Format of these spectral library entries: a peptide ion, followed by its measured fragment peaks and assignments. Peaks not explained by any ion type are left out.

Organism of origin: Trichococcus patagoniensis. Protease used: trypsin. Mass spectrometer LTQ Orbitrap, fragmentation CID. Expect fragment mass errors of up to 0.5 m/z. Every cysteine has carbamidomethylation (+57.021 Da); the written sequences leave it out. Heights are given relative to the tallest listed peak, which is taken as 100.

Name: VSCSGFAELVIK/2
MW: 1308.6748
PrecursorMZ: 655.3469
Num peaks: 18
260.2 10 y2
359.2 9 y3
553.2 16 y10-H2O^2
562.2 100 y10^2
596.7 10 y11-H2O^2
601.4 8 y5
605.9 22 y11^2
637.9 22 b6
646.2 55 parent-H2O^2
672.1 28 y6
709.2 16 b7
819.3 30 y7
876.4 71 y8
963.3 73 y9
1032.2 8 b10-H2O
1050.1 44 b10
1123.3 37 y10
1163.2 24 b11
Match confidence: 99%